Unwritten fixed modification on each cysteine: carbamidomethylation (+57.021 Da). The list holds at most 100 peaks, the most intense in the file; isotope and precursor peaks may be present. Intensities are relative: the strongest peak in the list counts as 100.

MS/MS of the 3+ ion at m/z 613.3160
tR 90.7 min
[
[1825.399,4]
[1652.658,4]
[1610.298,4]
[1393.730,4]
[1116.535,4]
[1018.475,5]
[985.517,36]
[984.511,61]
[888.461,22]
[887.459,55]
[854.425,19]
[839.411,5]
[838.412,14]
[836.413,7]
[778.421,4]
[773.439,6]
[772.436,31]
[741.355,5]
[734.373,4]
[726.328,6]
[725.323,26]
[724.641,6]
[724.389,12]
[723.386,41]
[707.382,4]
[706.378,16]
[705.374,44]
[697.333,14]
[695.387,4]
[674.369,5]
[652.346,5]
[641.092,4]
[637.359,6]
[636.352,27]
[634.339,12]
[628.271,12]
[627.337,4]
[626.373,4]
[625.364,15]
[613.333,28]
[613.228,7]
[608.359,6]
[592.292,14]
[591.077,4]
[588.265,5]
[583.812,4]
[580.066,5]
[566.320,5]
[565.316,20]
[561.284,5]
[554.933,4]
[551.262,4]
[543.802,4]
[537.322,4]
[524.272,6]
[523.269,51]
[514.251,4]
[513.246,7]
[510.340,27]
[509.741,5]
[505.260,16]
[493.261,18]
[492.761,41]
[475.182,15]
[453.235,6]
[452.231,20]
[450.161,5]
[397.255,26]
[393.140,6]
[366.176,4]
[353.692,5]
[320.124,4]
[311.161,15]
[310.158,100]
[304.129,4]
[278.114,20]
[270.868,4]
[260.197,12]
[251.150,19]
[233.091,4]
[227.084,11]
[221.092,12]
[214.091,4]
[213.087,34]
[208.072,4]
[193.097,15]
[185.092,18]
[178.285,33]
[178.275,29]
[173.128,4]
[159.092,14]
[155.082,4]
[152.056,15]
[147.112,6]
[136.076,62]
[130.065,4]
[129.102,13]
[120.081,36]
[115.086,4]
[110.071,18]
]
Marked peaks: 984.511 (y(8)), 887.459 (y(7)), 523.269 (b(3)), 705.374 (b(5)-H2O), 723.386 (b(5)), 492.761 (y(8)++), 120.081 (imm. F), 985.517 (y(8) isotope), 213.087 (int. PD), 772.436 (y(6)), 510.340 (y(4)), 636.352 (b(4)), 725.323 (int. PDFDLH), 397.255 (y(3)), 888.461 (y(7) isotope), 452.231 (int. PK(+226.08)), 565.316 (int. PK(+226.08)I), 251.150 (int. LH), 854.425 (b(6)), 110.071 (imm. H), 185.092 (int. PD-CO), 493.261 (y(8)++ isotope), 706.378 (b(5)-H2O isotope), 505.260 (b(3)-H2O), 625.364 (y(5)), 475.182 (int. PDFD), 129.102 (y(1)-H2O), 724.389 (b(5) isotope), 260.197 (y(2)), 836.413 (b(6)-H2O), 513.246 (int. FDLH), 524.272 (b(3) isotope), 453.235 (int. PK(+226.08) isotope), 773.439 (y(6) isotope), 726.328 (int. PDFDLH isotope), 608.359 (a(4)), 147.112 (y(1)), 637.359 (b(4) isotope), 566.320 (int. PK(+226.08)I isotope), 588.265 (int. PDFDL), 652.346 (int. PK(+226.08)IS), 626.373 (y(5) isotope), 214.091 (int. PD isotope), 514.251 (int. FDLH isotope), 366.176 (int. DLH), 707.382 (b(5)-H2O 2nd isotope), 695.387 (a(5))
Peptide candidates:
- APK(+226.08)ISMPDFDLHLK - more likely than not
Precursor neutral mass: 1836.926 Da

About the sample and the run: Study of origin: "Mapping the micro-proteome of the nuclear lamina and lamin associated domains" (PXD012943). The biological material was derived from Mus musculus. Protein cleavage by trypsin. Setup: LTQ Orbitrap, HCD.